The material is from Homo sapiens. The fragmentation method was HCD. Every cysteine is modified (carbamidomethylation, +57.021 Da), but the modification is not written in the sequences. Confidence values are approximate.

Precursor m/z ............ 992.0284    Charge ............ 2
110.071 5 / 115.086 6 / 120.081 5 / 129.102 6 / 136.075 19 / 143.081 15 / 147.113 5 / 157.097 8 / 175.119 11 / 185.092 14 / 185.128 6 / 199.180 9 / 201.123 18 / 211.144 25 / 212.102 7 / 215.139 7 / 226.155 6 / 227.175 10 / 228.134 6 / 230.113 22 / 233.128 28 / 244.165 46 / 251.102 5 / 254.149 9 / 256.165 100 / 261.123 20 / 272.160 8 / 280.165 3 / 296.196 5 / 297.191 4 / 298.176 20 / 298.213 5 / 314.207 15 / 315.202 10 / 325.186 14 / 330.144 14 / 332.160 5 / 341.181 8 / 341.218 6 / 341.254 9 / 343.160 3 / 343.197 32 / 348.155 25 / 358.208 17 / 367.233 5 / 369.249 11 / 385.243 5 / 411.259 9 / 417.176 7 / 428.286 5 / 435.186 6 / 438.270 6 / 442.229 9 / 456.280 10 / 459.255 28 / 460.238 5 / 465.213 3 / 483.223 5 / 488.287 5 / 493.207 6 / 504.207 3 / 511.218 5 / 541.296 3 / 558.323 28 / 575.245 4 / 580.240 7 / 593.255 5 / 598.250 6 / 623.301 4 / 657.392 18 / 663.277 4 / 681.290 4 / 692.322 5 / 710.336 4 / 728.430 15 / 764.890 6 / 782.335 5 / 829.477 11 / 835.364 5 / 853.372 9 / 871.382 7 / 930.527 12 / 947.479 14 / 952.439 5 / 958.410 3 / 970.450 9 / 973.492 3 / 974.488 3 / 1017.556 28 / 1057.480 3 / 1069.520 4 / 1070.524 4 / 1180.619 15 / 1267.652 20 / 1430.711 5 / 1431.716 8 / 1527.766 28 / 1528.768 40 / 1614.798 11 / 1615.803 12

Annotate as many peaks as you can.
  147.113 y1
  244.165 y2
  358.208 y3
  459.255 y4
  558.323 y5
  657.392 y6
  728.430 y7
  829.477 y8
  930.527 y9
  1017.556 y10
  1180.619 y11
  1267.652 y12
  1430.711 y13
  1527.766 y14
  1614.798 y15
  143.081 b2
  256.165 b3
  369.249 b4
  456.280 b5
  129.102 y1-18
  226.155 y2-18
  341.181 y3-17
  442.229 y4-17
  541.296 y5-17
  438.270 b5-18
  115.086 a2
  341.254 a4
  428.286 a5
  157.097 int. SP-28
  185.092 int. SP
  185.128 int. AL
  199.180 int. LL-28
  201.123 int. LS
  212.102 int. NP
  227.175 int. LL
  233.128 int. PY-28
  251.102 int. YS
  254.149 int. TAV-18
  261.123 int. PY
  272.160 int. TAV
  280.165 int. LSP-18
  296.196 int. LLS-18
  298.176 int. LSP
  298.213 int. ALL
  314.207 int. LLS
  330.144 int. SPY-18
  348.155 int. SPY
  385.243 int. ALLS
  411.259 int. LLSP
  435.186 int. SPYS
  511.218 int. PYSY
  598.250 int. PYSYS
  136.075 Imm-Y
  1431.716 y13 M+1
  1528.768 y14 M+1
  1615.803 y15 M+1

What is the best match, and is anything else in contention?
AALLSPYSYSTTAVVTNPK - confident